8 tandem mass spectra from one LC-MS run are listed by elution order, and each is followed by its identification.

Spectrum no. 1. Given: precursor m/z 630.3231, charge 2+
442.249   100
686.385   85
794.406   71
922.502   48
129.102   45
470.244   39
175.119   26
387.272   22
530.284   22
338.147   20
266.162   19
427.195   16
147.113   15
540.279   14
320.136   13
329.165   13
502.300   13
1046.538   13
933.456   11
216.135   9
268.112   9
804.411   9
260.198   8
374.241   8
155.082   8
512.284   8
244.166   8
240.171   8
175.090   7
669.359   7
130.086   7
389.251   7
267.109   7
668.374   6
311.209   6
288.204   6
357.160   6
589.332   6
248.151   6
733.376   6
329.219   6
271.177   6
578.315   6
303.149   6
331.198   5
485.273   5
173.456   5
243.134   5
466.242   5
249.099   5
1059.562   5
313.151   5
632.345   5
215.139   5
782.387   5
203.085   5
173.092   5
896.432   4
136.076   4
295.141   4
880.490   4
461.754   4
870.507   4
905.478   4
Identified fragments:
* 136.076 = imm. Y
* 173.092 = a2+
* 175.119 = y1+
* 271.177 = y2-NH3+
* 288.204 = y2+
* 320.136 = b3-H2O+
* 338.147 = b3+
* 387.272 = y3+
* 461.754 = y7++
* 466.242 = b4+
* 485.273 = y4-NH3+
* 502.300 = y4+
* 530.284 = y8++
* 794.406 = y6+
* 905.478 = y7-NH3+
* 922.502 = y7+
* 1059.562 = y8+
Best candidate: AEHKYEDVLR
Est. probability: 99%
Mass error: +0.8 ppm
Cleavages seen: 7 of 9
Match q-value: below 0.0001
Organism: Fusobacterium nucleatum
Order taken from the database: A1-E2, Y5-E6

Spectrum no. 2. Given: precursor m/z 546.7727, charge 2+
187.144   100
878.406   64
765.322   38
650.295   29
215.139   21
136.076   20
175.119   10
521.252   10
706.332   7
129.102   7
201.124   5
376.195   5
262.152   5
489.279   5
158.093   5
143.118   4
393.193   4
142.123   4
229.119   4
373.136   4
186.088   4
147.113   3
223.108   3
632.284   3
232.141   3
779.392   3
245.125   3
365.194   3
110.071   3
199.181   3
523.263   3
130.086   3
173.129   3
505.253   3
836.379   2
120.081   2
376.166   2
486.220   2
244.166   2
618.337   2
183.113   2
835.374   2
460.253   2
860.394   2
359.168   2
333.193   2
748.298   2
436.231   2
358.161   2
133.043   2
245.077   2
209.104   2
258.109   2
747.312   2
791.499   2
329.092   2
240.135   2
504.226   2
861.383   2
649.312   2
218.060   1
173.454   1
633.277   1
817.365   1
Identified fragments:
* 158.093 = y1-NH3+
* 175.119 = y1+
* 187.144 = a2+
* 201.124 = internal ID-CO
* 215.139 = b2+
* 229.119 = internal ID
* 245.077 = internal DE
* 245.125 = y2-NH3+
* 258.109 = internal EQ
* 262.152 = y2+
* 358.161 = internal IDE
* 373.136 = internal DEQ
* 376.166 = y3-NH3+
* 393.193 = y3+
* 486.220 = internal IDEQ
* 504.226 = y4-NH3+
* 521.252 = y4+
* 632.284 = y5-H2O+
* 650.295 = y5+
* 747.312 = y6-H2O+
* 748.298 = y6-NH3+
* 765.322 = y6+
* 860.394 = y7-H2O+
* 861.383 = y7-NH3+
* 878.406 = y7+
Best candidate: TIIDEQMSR
Est. probability: 99%
Mass error: +2.5 ppm
Cleavages seen: 7 of 8
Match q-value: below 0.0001
Organism: Fusobacterium nucleatum
Order taken from the database: T1-I2

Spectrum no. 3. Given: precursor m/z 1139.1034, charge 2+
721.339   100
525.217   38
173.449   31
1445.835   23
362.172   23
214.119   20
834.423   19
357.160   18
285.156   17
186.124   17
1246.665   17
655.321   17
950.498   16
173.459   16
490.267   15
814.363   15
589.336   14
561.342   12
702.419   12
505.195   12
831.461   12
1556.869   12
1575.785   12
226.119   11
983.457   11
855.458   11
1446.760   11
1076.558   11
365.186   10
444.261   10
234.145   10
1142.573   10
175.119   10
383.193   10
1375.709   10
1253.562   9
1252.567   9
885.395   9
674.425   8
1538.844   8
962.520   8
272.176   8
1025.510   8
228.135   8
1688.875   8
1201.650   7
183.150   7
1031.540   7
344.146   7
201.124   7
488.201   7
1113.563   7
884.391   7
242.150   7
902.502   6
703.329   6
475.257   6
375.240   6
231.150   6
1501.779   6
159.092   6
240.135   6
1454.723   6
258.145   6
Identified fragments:
* 228.135 = internal LN
* 234.145 = y2+
* 285.156 = internal GLN
* 357.160 = internal PVC[+57.0215]
* 362.172 = internal VFD
* 365.186 = y3+
* 375.240 = b3+
* 475.257 = internal FDVI
* 488.201 = internal PVC[+57.0215]M
* 490.267 = b4+
* 525.217 = y4+
* 561.342 = a5+
* 589.336 = b5+
* 674.425 = a6+
* 702.419 = b6+
* 703.329 = y6-H2O+
* 721.339 = y6+
* 831.461 = b7+
* 834.423 = y7+
* 902.502 = b8+
* 962.520 = y8+
* 1031.540 = b9+
* 1076.558 = y9+
* 1201.650 = b11+
* 1246.665 = y11+
* 1375.709 = y12+
* 1556.869 = b14+
* 1575.785 = y14+
* 1688.875 = y15+
Best candidate: KVFDVIEAEGLNKLPVC[+57.0215]MSK
Est. probability: 99%
Mass error: +0.6 ppm
Cleavages seen: 14 of 19
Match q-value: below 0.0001
Organism: Fusobacterium nucleatum
Order taken from the database: K1-F3, G10-L11, P15-V16, S19-K20

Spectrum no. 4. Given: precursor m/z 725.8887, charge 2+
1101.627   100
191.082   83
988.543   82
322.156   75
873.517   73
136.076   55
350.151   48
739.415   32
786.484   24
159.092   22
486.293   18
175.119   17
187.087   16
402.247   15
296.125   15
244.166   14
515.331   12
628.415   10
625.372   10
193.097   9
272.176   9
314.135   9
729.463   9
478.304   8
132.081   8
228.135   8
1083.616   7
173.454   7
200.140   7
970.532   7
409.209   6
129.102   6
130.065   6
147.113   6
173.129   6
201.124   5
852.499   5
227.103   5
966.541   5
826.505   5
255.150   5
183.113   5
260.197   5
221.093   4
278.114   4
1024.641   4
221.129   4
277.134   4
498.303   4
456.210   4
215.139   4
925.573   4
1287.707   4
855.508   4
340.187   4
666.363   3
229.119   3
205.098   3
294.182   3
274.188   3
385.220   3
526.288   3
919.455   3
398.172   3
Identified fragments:
* 136.076 = imm. Y
* 159.092 = imm. W
* 175.119 = y1+
* 201.124 = internal LD-CO
* 215.139 = internal TL
* 228.135 = internal GAV
* 229.119 = internal LD
* 274.188 = y2+
* 322.156 = a2+
* 350.151 = b2+
* 385.220 = y4-NH3+
* 402.247 = y4+
* 498.303 = y5-NH3+
* 515.331 = y5+
* 628.415 = y6+
* 729.463 = y7+
* 786.484 = y8+
* 855.508 = y9-H2O+
* 873.517 = y9+
* 970.532 = y10-H2O+
* 988.543 = y10+
* 1083.616 = y11-H2O+
* 1101.627 = y11+
* 1287.707 = y12+
Best candidate: YWLDSGTLLGAVR
Est. probability: 99%
Mass error: +0.8 ppm
Cleavages seen: 11 of 12
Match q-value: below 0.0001
Organism: Fusobacterium nucleatum
Order taken from the database: G10-A11
Probable second peptide in the scan: DPTIVVGGILPEIK [z=2] - y1+ 147.113, y2+ 260.197, b3+ 314.135, y4+ 486.293, b5+ 526.288, y8+ 826.505, y9+ 925.573, y10+ 1024.641

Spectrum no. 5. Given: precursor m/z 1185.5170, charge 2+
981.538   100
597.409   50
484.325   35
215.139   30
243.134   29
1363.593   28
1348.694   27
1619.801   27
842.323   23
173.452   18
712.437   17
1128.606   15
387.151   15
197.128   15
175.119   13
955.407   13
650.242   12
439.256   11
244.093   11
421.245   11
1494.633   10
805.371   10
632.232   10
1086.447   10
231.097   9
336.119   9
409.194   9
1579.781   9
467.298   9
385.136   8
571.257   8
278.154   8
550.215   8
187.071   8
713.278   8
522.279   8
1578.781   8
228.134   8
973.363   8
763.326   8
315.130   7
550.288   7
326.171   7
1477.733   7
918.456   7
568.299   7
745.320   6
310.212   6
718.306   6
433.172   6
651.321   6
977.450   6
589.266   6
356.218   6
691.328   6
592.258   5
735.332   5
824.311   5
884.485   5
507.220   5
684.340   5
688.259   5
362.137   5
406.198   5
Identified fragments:
* 278.154 = y2+
* 315.130 = b4+
* 409.194 = y3+
* 522.279 = y4+
* 632.232 = b7-H2O+
* 650.242 = b7+
* 651.321 = y5+
* 735.332 = a8+
* 745.320 = b8-H2O+
* 763.326 = b8+
* 977.450 = y7+
* 1363.593 = y11+
* 1494.633 = y12+
Best candidate: AGGEGYDIIMPSSDYYEIMMK
Est. probability: 90%
Mass error: -3.0 ppm
Cleavages seen: 10 of 20
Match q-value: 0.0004
Organism: Fusobacterium nucleatum
Order taken from the database: A1-E4, G5-D7, P11-D14, M20-K21

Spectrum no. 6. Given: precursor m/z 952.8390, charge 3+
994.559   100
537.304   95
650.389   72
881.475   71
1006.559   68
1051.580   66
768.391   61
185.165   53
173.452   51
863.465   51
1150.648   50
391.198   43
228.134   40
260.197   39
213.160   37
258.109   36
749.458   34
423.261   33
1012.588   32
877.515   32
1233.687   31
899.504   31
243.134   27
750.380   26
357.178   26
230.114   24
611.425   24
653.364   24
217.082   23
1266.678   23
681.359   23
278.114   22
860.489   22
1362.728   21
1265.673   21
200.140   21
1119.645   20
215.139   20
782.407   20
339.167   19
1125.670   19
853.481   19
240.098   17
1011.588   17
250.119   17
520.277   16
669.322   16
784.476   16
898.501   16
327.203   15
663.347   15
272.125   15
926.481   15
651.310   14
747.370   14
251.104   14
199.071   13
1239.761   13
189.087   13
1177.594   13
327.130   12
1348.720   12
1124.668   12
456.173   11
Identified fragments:
* 185.165 = a2+
* 189.087 = internal DT-CO
* 199.071 = internal DT-H2O
* 200.140 = internal NL-CO
* 213.160 = b2+
* 215.139 = internal LE-CO
* 217.082 = internal DT
* 228.134 = internal NL
* 230.114 = internal TQ
* 240.098 = internal QE-H2O
* 243.134 = internal LE
* 250.119 = internal NY-CO
* 258.109 = internal QE
* 260.197 = y2+
* 272.125 = internal GVD
* 278.114 = internal NY
* 327.203 = internal VIN
* 339.167 = internal ENL-H2O
* 357.178 = internal ENL
* 391.198 = internal INY
* 423.261 = y3+
* 520.277 = y4-NH3+
* 537.304 = y4+
* 650.389 = y5+
* 653.364 = a6+
* 663.347 = b6-H2O+
* 681.359 = b6+
* 749.458 = y6+
* 750.380 = b7-H2O+
* 768.391 = b7+
* 853.481 = a8+
* 860.489 = y7-NH3+
* 863.465 = b8-H2O+
* 877.515 = y7+
* 881.475 = b8+
* 994.559 = b9+
* 1006.559 = y8+
* 1051.580 = b10+
* 1119.645 = y9+
* 1150.648 = b11+
* 1233.687 = y10+
* 1265.673 = b12+
* 1266.678 = b12+ iso1
* 1348.720 = b13-H2O+
* 1362.728 = y11+
Best candidate: VLETTHSLIGVDTQENLEQVINYIK
Est. probability: 99%
Mass error: +1.2 ppm
Cleavages seen: 18 of 24
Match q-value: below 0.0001
Organism: Fusobacterium nucleatum
Order taken from the database: V1-L2, E3-H6, T13-Q14, I24-K25

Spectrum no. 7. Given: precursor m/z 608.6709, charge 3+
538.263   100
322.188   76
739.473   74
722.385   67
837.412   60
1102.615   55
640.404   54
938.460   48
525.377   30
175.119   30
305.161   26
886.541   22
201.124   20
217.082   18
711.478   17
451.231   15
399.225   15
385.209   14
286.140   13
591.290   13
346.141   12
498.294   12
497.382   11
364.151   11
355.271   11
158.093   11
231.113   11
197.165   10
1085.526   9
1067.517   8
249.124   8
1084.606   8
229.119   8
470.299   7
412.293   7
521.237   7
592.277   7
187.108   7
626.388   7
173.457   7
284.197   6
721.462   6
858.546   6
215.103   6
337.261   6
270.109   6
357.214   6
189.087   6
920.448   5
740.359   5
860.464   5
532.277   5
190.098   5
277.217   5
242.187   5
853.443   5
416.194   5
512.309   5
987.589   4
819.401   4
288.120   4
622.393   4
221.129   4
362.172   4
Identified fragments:
* 158.093 = y1-NH3+
* 175.119 = y1+
* 187.108 = internal DV-CO
* 189.087 = internal TD-CO
* 201.124 = internal ID-CO
* 215.103 = internal DV
* 217.082 = internal TD
* 221.129 = internal FT-CO
* 229.119 = internal ID
* 231.113 = internal FT-H2O
* 242.187 = b2+
* 249.124 = internal FT
* 270.109 = internal ASE-H2O
* 284.197 = internal LLG
* 286.140 = internal GID
* 288.120 = internal ASE
* 305.161 = y2-NH3+
* 322.188 = y2+
* 337.261 = b3-H2O+
* 346.141 = internal FTD-H2O
* 355.271 = b3+
* 362.172 = internal DVF
* 364.151 = internal FTD
* 385.209 = internal GIDV
* 399.225 = internal LGID
* 412.293 = b4+
* 451.231 = y3+
* 497.382 = a5+
* 521.237 = y4-NH3+
* 525.377 = b5+
* 538.263 = y4+
* 591.290 = y5-H2O+
* 592.277 = y5-NH3+
* 622.393 = b6-H2O+
* 640.404 = b6+
* 711.478 = a7+
* 721.462 = b7-H2O+
* 722.385 = y6+
* 739.473 = b7+
* 819.401 = y7-H2O+
* 837.412 = y7+
* 858.546 = a8+
* 886.541 = b8+
* 920.448 = y8-H2O+
* 938.460 = y8+
* 987.589 = b9+
* 1067.517 = y9-H2O+
* 1084.606 = b10-H2O+
* 1085.526 = y9+
* 1102.615 = b10+
Best candidate: KLLGIDVFTDIASEFR
Est. probability: 99%
Mass error: +4.4 ppm
Cleavages seen: 13 of 15
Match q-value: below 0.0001
Organism: Fusobacterium nucleatum
Order taken from the database: K1-L2, I11-A12

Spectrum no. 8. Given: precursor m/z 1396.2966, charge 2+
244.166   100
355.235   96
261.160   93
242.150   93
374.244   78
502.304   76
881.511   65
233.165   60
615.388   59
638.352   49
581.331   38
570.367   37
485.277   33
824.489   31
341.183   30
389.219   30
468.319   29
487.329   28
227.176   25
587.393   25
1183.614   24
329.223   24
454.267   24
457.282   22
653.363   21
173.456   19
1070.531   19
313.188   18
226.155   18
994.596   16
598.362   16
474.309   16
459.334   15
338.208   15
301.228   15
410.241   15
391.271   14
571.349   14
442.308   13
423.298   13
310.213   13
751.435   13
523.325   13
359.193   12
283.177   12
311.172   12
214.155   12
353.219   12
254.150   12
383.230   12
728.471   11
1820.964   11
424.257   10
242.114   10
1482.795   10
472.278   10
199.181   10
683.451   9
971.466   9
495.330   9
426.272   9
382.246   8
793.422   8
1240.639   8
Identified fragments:
* 199.181 = internal IL-CO
* 214.155 = internal LQ-CO
* 226.155 = y2-H2O+
* 227.176 = internal IL
* 233.165 = a2+
* 242.114 = internal PSG
* 242.150 = internal LQ
* 244.166 = y2+
* 254.150 = internal PGV
* 261.160 = b2+
* 311.172 = internal GPGV
* 313.188 = internal LQA
* 341.183 = y3-H2O+
* 353.219 = internal PGVV
* 355.235 = internal ILQ
* 359.193 = y3+
* 374.244 = b3+
* 454.267 = y4-H2O+
* 468.319 = internal ILQL
* 472.278 = y4+
* 474.309 = a4+
* 485.277 = b4-NH3+
* 502.304 = b4+
* 571.349 = y5+
* 581.331 = internal PGVVID
* 587.393 = a5+
* 598.362 = b5-NH3+
* 615.388 = b5+
* 728.471 = b6+
* 824.489 = y8+
* 881.511 = y9+
* 994.596 = y10+
* 1482.795 = y15+
Best candidate: FILQLLPSGVLQAGTC[+57.0215]VIGPGVVIDPK
Est. probability: 99%
Mass error: +2.5 ppm
Cleavages seen: 13 of 26
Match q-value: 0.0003
Organism: Fusobacterium nucleatum
Order taken from the database: F1-I2, P7-Q12, A13-V17, P20-V22, P26-K27

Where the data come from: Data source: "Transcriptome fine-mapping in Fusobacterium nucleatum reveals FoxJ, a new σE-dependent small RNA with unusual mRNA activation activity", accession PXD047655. The analysed material came from Fusobacterium nucleatum subsp. nucleatum ATCC 23726. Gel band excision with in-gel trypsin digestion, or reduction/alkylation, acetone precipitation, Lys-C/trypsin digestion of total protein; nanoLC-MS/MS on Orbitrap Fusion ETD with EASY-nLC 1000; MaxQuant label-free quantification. The sample: strain: ATCC 23726; material: cells; genome: NZ_CP028109.1. The digest was prepared with trypsin. The mass spectrometer used was Orbitrap Fusion, with HCD as the fragmentation method.